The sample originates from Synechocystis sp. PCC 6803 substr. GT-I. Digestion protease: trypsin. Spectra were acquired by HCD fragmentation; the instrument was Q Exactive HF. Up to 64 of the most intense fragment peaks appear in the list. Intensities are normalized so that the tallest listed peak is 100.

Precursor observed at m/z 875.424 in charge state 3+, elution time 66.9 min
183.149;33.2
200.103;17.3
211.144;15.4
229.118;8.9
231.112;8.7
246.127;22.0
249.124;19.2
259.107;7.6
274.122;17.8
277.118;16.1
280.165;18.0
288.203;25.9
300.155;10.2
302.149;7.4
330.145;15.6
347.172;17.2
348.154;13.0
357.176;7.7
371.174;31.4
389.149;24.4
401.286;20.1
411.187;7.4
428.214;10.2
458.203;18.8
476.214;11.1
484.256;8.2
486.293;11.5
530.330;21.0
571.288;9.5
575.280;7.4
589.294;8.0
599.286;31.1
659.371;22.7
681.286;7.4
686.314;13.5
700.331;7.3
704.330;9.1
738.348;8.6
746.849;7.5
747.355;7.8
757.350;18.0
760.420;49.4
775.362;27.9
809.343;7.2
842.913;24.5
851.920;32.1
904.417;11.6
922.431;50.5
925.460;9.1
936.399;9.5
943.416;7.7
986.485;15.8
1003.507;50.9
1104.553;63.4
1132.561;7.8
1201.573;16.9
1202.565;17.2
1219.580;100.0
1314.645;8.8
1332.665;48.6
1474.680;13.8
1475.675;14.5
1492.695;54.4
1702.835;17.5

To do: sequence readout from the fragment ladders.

Precursor record: m/z 875.424 | charge 3+ | neutral mass 2623.250 Da.

For the y series, read from the C-terminus and start from water plus a proton (19.018):
y2 288.203: +269.185 = possibly L/I + R (order not shown)
y3 401.286: +113.083 = L/I
y4 530.330: +129.044 = E
y5 659.371: +129.041 = E
y6 760.420: +101.049 = T
y8 1003.507: +243.087 = possibly D + Q, or E + N, or G + W (order not shown)
y9 1104.553: +101.046 = T
y10 1219.580: +115.027 = D
y11 1332.665: +113.085 = L/I
y12 1492.695: +160.030 = C(+57.02)
y14 1702.835: +210.140 = possibly L/I + P (order not shown)
Gap between the last y ion and the whole peptide (MH+): 921.42 = a gap, not read here

Series: b; read from: N-terminus; start: a proton (1.007):
b2 277.118: +276.111 = possibly E + F (order not shown)
b3 348.154: +71.036 = A
b4 476.214: +128.060 = Q
b5 589.294: +113.080 = L/I
b6 704.330: +115.036 = D
b7 775.362: +71.032 = A
b8 922.431: +147.069 = F
b10 1132.561: +210.130 = possibly L/I + P (order not shown)

So far the sequence reads [gap 276.111]AQLDAF[gap 210.130]C[Carbamidomethyl]LDT[gap 243.087]TEEL[gap 269.185], with masses in place of the unread parts. Any L could be I.

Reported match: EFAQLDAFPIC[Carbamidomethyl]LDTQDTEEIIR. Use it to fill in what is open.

276.111 = EF (calculated 276.111)
210.130 = PI (calculated 210.137)
243.087 = QD (calculated 243.086)
269.185 = IR (calculated 269.185)
Calculated mass 2623.248 Da; observed 2623.250 Da.

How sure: high
Interpreted peaks: 183.149 -> internal PI-CO; 200.103 -> internal AQ; 211.144 -> internal PI; 229.118 -> internal LD; 246.127 -> internal IC[Carbamidomethyl]-CO; 249.124 -> a2; 259.107 -> b2-H2O; 274.122 -> internal IC[Carbamidomethyl]; 277.118 -> b2; 288.203 -> y2; 300.155 -> internal LDA; 330.145 -> b3-H2O; 347.172 -> internal FAQ; 348.154 -> b3; 357.176 -> internal QLD; 371.174 -> internal PIC[Carbamidomethyl]; 389.149 -> internal C[Carbamidomethyl]LD; 401.286 -> y3; 428.214 -> internal AQLD; 458.203 -> b4-H2O; 476.214 -> b4; 484.256 -> internal PIC[Carbamidomethyl]L; 530.330 -> y4; 571.288 -> b5-H2O; 589.294 -> b5; 599.286 -> internal PIC[Carbamidomethyl]LD; 659.371 -> y5; 686.314 -> b6-H2O; 700.331 -> internal PIC[Carbamidomethyl]LDT; 704.330 -> b6; 746.849 -> y12^2; 747.355 -> y12^2+i; 757.350 -> b7-H2O; 760.420 -> y6; 775.362 -> b7; 842.913 -> y14-H2O^2; 851.920 -> y14^2; 904.417 -> b8-H2O; 922.431 -> b8; 925.460 -> y15^2; 986.485 -> y8-NH3; 1003.507 -> y8; 1104.553 -> y9; 1132.561 -> b10; 1201.573 -> y10-H2O; 1219.580 -> y10; 1314.645 -> y11-H2O; 1332.665 -> y11; 1474.680 -> y12-H2O; 1475.675 -> y12-NH3; 1492.695 -> y12; 1702.835 -> y14